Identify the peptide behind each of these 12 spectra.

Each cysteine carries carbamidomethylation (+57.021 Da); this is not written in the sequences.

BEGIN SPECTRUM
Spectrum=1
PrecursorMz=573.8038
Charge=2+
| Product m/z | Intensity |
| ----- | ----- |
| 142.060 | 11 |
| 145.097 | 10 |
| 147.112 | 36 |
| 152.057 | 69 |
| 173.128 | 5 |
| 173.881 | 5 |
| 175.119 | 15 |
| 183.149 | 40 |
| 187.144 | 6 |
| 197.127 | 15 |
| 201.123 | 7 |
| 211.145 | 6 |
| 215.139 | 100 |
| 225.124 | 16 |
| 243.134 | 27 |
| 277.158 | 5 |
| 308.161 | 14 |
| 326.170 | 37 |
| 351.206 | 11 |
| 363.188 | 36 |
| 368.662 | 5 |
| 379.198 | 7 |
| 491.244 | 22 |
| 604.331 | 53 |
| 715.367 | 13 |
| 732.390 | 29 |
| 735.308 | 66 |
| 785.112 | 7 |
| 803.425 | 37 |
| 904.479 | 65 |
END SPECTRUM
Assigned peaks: 147.112 [y1 +K], 363.188 [y3 +SE], 491.244 [y4 +Q], 604.331 [y5 +L], 732.390 [y6 +Q], 803.425 [y7 +A], 904.479 [y8 +T], 243.134 [b2 +EL], 715.367 [y6-NH3], 225.124 [b2-H2O], 326.170 [b3-H2O], 215.139 [a2]
Putative IDs:
* ELTAQLQSEK (prob. 99%)
Molecular formula: C48H83N13O19 | Source protein: Moesin/ezrin/radixin homolog 1 (erm-1, G5EGU8) | Location: 395-404 | Order taken from the database: E1-L2, S8-E9

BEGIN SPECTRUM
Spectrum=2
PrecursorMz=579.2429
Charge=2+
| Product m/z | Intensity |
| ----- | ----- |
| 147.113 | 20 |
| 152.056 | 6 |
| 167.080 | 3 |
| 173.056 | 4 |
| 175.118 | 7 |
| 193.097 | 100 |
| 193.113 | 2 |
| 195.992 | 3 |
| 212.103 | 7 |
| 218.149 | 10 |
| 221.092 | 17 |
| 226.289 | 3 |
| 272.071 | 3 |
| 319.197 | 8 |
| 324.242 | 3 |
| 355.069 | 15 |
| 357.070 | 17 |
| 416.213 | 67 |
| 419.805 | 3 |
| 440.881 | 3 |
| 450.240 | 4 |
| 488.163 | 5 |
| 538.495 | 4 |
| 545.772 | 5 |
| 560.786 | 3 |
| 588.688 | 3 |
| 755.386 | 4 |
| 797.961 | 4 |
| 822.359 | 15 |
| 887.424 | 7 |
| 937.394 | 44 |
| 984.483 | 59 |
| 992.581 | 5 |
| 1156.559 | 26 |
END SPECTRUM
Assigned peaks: 147.113 [y1 +K], 218.149 [y2 +A], 319.197 [y3 +T], 450.240 [y4 +M], 822.359 [y7 +DQE], 937.394 [y8 +D], 221.092 [b2 +GY], 193.097 [a2], 488.163 [DDQE internal]
Putative IDs:
* GYDDQEMTAK (prob. 99%)
Molecular formula: C47H72N12O20S | Source protein: CCR4-NOT transcription complex subunit let-711 (let-711, Q20937) | Location: 2080-2089 | Order taken from the database: G1-Y2, D4-E6

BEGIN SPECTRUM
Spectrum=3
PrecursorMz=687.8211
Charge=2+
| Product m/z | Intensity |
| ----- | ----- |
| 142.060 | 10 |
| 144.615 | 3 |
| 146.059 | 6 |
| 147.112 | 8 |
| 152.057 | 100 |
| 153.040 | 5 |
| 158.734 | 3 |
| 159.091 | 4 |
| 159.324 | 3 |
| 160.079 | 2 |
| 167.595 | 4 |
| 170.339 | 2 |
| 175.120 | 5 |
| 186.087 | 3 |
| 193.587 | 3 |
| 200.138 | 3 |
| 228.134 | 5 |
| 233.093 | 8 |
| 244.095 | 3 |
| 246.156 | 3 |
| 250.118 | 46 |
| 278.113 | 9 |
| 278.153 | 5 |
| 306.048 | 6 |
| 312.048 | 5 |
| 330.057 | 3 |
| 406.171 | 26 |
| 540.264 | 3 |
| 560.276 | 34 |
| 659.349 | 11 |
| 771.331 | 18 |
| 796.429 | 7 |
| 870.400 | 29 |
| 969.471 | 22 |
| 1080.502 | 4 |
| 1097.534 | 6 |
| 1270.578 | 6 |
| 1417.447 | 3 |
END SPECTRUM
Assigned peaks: 147.112 [y1 +K], 278.153 [y2 +M], 771.331 [y6], 870.400 [y7 +V], 969.471 [y8 +V], 1097.534 [y9 +Q], 278.113 [b2 +NY], 406.171 [b3 +Q], 1080.502 [y9-NH3], 540.264 [y9-H2O²⁺], 250.118 [a2], 200.138 [QV-CO internal], 228.134 [QV internal]
Putative IDs:
* NYQVVNSYEMK (prob. 99%)
Molecular formula: C60H91N15O20S | Source protein: WD_REPEATS_REGION domain-containing protein (thoc-3, P91867) | Location: 153-163 | Order taken from the database: N1-Y2, N6-E9

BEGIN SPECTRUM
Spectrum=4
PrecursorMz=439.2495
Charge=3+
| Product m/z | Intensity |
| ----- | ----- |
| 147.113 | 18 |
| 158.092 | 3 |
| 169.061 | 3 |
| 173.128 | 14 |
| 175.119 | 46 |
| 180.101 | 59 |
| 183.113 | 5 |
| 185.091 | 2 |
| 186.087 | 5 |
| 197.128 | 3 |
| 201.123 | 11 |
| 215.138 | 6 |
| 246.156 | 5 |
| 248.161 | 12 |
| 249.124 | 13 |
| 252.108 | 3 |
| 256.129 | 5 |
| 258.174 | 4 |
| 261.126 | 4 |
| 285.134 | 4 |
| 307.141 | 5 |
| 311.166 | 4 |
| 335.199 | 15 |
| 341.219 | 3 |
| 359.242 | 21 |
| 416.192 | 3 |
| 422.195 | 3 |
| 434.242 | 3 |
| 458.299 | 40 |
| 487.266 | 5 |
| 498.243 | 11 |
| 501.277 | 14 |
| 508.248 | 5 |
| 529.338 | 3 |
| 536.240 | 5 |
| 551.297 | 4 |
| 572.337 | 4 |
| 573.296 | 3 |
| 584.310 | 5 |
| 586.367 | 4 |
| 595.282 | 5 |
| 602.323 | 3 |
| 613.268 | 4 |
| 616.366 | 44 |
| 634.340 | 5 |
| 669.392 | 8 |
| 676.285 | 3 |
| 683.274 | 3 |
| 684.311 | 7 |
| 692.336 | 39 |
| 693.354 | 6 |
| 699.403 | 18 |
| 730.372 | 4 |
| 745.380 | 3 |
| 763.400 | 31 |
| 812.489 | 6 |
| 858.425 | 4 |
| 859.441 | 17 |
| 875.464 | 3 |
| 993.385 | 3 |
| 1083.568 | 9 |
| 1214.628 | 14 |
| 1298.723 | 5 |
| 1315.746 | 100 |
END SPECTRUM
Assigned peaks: 175.119 [y1 +R], 246.156 [y2 +A], 359.242 [y3 +L], 586.367 [y5 +QV], 215.138 [b2 +LT], 730.372 [b6], 858.425 [b7 +Q], 158.092 [y1-NH3], 197.128 [b2-H2O]
Putative IDs:
* LTRETEQVLAR (prob. 90%)
Molecular formula: C55H98N18O19 | Order taken from the database: L1-T2, R3-E6

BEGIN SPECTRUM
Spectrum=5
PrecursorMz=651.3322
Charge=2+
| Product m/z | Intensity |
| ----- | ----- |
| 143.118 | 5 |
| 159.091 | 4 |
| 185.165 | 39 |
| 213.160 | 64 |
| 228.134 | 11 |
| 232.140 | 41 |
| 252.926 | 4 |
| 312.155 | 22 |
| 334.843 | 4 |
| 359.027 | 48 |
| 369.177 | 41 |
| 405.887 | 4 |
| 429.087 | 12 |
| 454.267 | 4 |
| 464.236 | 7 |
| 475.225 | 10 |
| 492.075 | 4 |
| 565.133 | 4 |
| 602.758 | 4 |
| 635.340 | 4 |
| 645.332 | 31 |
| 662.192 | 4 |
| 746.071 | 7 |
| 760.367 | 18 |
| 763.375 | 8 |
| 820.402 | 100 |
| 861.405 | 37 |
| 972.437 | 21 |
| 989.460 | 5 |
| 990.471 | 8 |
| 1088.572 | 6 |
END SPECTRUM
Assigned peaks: 464.236 [y4], 763.375 [y7 +GLE], 820.402 [y8 +G], 312.155 [b3 +[Gln->pyro-Glu]-QSL], 369.177 [b4 +G], 228.134 [GIG internal]
Putative IDs:
* [Gln->pyro-Glu]-QSLGIGGLESTEK (prob. 90%)
Molecular formula: C55H92N14O22 | Source protein: Small-subunit processome (CELE_F27C1.6, P91280) | Location: 59-71 | Order taken from the database: Q1-L3, G7-E9, S10-K13

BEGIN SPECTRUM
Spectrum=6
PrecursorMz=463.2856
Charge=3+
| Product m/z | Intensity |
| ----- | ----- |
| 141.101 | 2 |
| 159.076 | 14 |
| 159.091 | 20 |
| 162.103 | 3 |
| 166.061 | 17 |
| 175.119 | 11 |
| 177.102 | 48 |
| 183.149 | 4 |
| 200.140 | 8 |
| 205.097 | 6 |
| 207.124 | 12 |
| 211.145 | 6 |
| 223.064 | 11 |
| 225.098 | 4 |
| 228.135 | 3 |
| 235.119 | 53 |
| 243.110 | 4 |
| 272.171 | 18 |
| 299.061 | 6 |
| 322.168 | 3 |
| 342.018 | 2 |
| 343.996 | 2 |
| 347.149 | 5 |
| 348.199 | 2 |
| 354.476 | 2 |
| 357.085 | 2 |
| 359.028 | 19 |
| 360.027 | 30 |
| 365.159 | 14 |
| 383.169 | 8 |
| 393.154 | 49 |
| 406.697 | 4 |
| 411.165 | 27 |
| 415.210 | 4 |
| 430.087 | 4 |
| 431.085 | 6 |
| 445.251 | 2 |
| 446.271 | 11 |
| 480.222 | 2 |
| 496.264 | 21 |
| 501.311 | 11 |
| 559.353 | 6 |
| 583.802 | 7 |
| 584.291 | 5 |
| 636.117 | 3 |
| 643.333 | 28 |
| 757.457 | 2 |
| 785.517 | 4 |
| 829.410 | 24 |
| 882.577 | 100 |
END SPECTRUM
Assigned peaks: 175.119 [y1 +R], 446.271 [y4 +GTI], 559.353 [y5 +L], 785.517 [y7 +LI], 882.577 [y8 +P], 159.076 [b2 +SA], 501.311 [y9-H2O²⁺], 445.251 [IPHP internal]
Putative IDs:
* SAIPHPLILGTIR (prob. 99%)
Molecular formula: C64H110N18O16 | Source protein: COP9 signalosome complex subunit 2 (csn-2, O01422) | Location: 226-238 | Order taken from the database: S1-A2, I3-H5, G10-I12

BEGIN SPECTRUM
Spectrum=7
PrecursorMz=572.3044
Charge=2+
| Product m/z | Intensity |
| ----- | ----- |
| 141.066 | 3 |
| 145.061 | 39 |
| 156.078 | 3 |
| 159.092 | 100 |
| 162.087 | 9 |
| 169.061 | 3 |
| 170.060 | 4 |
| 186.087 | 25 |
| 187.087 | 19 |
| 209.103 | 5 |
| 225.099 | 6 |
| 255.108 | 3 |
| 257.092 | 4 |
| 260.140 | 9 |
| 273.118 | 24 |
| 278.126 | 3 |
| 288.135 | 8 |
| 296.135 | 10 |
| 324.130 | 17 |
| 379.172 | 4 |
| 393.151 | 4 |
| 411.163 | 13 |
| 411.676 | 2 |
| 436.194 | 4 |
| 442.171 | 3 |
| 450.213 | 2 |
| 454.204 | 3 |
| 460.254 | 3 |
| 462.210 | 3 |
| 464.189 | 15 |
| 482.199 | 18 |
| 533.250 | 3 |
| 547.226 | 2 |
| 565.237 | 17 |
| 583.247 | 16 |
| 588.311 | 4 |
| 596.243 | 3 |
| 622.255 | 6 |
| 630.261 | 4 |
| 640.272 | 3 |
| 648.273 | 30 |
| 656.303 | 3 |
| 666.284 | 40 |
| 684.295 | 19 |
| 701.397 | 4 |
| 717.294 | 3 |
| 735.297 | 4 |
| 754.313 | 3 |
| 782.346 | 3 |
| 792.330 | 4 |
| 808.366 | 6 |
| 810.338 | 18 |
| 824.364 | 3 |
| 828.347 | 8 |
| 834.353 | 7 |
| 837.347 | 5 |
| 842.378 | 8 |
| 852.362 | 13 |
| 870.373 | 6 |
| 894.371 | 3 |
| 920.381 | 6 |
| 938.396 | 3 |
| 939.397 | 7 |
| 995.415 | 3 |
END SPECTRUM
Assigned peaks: 460.254 [y4], 588.311 [y5 +Q], 701.397 [y6 +L]
Putative IDs:
* EAELLQGVER (prob. 90%)
Molecular formula: C48H82N14O18 | Source protein: RNA helicase (ddx-46, Q965K2) | Location: 95-104 | Order taken from the database: E1-L4, G7-R10

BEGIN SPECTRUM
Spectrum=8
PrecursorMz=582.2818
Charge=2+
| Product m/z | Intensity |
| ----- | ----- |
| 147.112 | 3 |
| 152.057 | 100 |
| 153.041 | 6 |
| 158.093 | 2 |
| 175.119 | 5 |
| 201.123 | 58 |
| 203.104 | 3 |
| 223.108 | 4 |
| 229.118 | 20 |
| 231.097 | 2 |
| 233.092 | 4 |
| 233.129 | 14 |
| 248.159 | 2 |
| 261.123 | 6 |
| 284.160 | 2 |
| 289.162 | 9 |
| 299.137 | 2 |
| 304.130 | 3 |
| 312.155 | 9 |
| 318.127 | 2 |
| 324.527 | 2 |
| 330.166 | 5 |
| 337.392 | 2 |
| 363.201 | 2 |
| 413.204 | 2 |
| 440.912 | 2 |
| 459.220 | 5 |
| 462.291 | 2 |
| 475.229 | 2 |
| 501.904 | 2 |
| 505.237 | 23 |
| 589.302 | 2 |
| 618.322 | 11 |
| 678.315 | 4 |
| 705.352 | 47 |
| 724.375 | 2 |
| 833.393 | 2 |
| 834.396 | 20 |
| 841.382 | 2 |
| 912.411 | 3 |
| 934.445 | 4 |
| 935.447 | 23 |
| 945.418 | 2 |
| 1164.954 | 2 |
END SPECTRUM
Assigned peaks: 175.119 [y1 +R], 289.162 [y3 +GG], 505.237 [y5 +SE], 618.322 [y6 +L], 705.352 [y7 +S], 834.396 [y8 +E], 935.447 [y9 +T], 229.118 [b2 +DL], 330.166 [b3 +T], 158.093 [y1-NH3], 459.220 [y9-H2O²⁺], 312.155 [b3-H2O], 201.123 [a2], 203.104 [TE-CO internal], 231.097 [TE internal], 318.127 [TES internal]
Putative IDs:
* DLTESLSEGGR (prob. 99%)
Molecular formula: C46H78N14O21 | Source protein: Myosin-2 (myo-2, P12845) | Location: 1527-1537 | Order taken from the database: D1-L2, S7-E8

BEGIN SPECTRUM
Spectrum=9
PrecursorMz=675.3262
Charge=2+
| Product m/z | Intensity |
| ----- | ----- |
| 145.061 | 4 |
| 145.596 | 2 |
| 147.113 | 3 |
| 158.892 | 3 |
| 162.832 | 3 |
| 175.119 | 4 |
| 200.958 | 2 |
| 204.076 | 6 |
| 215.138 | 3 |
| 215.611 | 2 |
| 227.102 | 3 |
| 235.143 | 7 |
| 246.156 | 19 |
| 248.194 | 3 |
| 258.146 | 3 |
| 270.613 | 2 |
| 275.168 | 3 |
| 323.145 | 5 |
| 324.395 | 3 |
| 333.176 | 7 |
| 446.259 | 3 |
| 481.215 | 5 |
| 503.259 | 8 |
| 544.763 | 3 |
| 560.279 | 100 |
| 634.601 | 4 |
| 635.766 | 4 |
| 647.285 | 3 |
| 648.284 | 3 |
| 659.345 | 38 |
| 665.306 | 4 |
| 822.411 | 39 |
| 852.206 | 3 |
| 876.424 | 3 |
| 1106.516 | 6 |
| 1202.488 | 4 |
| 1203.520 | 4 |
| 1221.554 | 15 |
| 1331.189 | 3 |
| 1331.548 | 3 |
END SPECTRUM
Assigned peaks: 147.113 [y1 +K], 333.176 [y3 +GE], 446.259 [y4 +I], 876.424 [y8], 1106.516 [y10 +ET], 1221.554 [y11 +D], 1203.520 [b11], 258.146 [y2-H2O], 544.763 [y10-H2O²⁺], 227.102 [b2-NH3]
Putative IDs:
* KDETDVESIGEK (prob. 90%)
Molecular formula: C55H92N14O25 | Source protein: E3 ubiquitin-protein ligase RBBP6 (rbpl-1, O62235) | Location: 1089-1100 | Order taken from the database: E3-T4, D5-S8, G10-E11

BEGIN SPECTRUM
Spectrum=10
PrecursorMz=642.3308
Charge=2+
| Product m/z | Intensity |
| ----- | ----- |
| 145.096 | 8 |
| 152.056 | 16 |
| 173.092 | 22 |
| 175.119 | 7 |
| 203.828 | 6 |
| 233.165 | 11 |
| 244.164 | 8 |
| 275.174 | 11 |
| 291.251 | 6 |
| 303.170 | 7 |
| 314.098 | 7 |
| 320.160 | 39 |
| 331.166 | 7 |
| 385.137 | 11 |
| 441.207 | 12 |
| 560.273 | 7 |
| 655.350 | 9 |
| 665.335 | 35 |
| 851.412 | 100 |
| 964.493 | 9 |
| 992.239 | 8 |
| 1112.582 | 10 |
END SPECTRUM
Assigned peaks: 175.119 [y1 +R], 665.335 [y5], 851.412 [y6 +W], 964.493 [y7 +I], 173.092 [b2 +TA], 320.160 [b3 +F], 145.096 [a2]
Putative IDs:
* TAFIWYQAQR (prob. 99%)
Molecular formula: C61H86N16O15 | Source protein: Probable 4-aminobutyrate aminotransferase, mitochondrial (gta-1, Q21217) | Location: 158-167 | Order taken from the database: T1-A2, Y6-Q9

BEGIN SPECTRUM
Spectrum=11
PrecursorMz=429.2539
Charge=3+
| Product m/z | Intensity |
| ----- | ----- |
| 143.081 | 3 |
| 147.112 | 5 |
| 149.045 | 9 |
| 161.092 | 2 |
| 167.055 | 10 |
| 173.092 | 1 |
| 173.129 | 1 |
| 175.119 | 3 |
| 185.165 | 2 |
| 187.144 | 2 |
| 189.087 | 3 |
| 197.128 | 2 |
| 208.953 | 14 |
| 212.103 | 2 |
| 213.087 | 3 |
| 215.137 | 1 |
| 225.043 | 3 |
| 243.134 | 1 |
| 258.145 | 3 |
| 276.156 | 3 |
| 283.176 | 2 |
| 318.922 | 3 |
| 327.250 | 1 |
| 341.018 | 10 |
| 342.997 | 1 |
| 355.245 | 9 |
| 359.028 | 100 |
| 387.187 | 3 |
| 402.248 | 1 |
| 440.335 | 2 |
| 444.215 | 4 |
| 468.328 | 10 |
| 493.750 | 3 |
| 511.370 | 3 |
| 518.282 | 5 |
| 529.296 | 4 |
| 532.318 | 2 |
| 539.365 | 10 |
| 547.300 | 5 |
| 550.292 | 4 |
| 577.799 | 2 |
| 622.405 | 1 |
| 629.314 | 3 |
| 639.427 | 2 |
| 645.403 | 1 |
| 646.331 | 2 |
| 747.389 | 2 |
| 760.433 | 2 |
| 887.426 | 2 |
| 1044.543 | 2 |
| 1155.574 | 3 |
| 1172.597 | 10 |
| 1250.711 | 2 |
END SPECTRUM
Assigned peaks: 147.112 [y1 +K], 276.156 [y2 +E], 518.282 [y4 +LE], 747.389 [y6 +TQ], 355.245 [b3 +RVV], 468.328 [b4 +L], 539.365 [b5 +A], 258.145 [y2-H2O], 387.187 [y3-H2O], 629.314 [y5-NH3], 622.405 [b6-H2O], 327.250 [a3], 440.335 [a4], 511.370 [a5]
Putative IDs:
* RVVLATQLEEK (prob. 99%)
Molecular formula: C56H100N16O18 | Source protein: Pre-rRNA-processing protein Ipi1 N-terminal domain-containing protein (CELE_Y48A6C.4, Q9XWK5) | Location: 38-48 | Order taken from the database: R1-V3, T6-Q7, L8-E9

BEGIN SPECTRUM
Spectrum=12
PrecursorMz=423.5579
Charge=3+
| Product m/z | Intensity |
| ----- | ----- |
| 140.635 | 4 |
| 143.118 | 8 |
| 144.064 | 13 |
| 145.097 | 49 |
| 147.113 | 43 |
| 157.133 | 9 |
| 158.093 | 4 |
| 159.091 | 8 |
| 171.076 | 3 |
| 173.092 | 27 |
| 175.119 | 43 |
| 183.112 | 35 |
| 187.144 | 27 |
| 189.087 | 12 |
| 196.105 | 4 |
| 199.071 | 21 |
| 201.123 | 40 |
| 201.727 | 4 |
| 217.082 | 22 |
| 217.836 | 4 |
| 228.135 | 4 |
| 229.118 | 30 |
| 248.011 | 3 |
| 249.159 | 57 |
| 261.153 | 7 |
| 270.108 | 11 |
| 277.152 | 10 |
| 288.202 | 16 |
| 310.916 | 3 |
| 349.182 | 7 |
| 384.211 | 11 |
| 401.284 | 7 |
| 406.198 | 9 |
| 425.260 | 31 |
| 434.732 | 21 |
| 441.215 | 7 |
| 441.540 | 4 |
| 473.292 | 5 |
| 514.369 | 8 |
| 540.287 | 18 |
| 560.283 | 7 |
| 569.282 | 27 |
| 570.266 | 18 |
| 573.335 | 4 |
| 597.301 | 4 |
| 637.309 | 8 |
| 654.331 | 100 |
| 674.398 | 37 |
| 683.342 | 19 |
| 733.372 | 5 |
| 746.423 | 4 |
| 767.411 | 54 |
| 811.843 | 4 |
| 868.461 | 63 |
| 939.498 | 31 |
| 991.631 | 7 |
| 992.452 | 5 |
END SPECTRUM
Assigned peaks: 175.119 [y1 +R], 288.202 [y2 +L], 425.260 [y3 +H], 540.287 [y4 +D], 654.331 [y5 +N], 767.411 [y6 +L], 384.211 [y6²⁺], 868.461 [y7 +T], 434.732 [y7²⁺], 939.498 [y8 +A], 229.118 [b2 +LD], 158.093 [y1-NH3], 637.309 [y5-NH3], 569.282 [y10-H2O²⁺], 201.123 [a2], 145.097 [TA-CO internal], 173.092 [TA internal], 189.087 [DT-CO internal], 199.071 [DT-H2O internal], 217.082 [DT internal], 228.135 [LN internal]
Putative IDs:
* LDTATLNDHLR (prob. 99%)
Molecular formula: C53H89N17O19 | Source protein: DNA topoisomerase 1 (top-1, O17966) | Location: 617-627 | Order taken from the database: L1-D2

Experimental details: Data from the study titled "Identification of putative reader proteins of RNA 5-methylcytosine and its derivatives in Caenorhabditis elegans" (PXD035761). The analysed material came from Caenorhabditis elegans. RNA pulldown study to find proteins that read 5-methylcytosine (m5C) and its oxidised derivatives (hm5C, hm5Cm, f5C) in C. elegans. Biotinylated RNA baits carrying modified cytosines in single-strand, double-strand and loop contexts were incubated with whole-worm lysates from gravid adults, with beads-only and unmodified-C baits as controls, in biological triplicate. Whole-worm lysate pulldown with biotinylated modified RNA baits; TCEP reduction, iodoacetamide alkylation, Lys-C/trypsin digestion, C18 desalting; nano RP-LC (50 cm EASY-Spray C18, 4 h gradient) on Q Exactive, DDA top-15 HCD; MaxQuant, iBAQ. Digested with trypsin. Instrument for these spectra: Q Exactive. The software merged each recognised isotope cluster into one peak at charge 1.